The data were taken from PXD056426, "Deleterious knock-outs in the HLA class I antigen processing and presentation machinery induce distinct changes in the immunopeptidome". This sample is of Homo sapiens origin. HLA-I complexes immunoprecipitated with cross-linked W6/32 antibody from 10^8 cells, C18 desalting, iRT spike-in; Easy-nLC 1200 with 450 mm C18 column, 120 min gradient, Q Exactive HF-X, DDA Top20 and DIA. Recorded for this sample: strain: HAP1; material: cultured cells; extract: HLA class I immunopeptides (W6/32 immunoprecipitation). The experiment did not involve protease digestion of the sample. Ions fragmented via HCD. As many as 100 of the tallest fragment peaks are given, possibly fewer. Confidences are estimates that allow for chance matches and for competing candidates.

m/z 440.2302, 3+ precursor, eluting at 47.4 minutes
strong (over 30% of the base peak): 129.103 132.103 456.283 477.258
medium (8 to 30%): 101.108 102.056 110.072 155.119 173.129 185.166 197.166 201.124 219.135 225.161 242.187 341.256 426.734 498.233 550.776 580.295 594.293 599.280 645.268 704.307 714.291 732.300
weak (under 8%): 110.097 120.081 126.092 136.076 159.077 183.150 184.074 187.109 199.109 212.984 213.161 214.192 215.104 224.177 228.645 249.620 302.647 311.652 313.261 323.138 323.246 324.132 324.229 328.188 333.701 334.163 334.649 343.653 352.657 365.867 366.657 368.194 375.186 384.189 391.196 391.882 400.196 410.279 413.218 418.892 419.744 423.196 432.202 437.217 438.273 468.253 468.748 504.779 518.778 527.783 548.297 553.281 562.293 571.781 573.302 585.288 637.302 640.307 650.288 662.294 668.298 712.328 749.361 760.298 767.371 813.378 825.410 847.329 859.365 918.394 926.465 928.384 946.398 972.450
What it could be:
  KLVDPERDM(ox)SL, almost certain, 99%
Molecular formula: C55H95N15O20S | Precursor error: +6.8 ppm | Protein match: Caprin-1 (CAPRIN1, Q14444) | Observed mass: 1317.669 Da | Order taken from the database: K1-L2, P5-E6
Assigned peaks:
132.103 y1
219.135 y2
637.302 y5
432.202 y7^2
242.187 b2
341.256 b3
456.283 b4
228.645 b4^2
419.744 b7^2
477.258 b8^2
550.776 b9^2
594.293 b10^2
201.124 y2-H2O
573.302 y5-CH4SO
423.196 y7-H2O^2
224.177 b2-H2O
225.161 b2-NH3
323.246 b3-H2O
324.229 b3-NH3
438.273 b4-H2O
468.253 b8-H2O^2
468.748 b8-NH3^2
585.288 b10-H2O^2
101.108 a1
214.192 a2
313.261 a3
328.188 int LVD
498.233 int DPER
645.268 int PERDM(ox)
732.300 int PERDM(ox)S
102.056 E immonium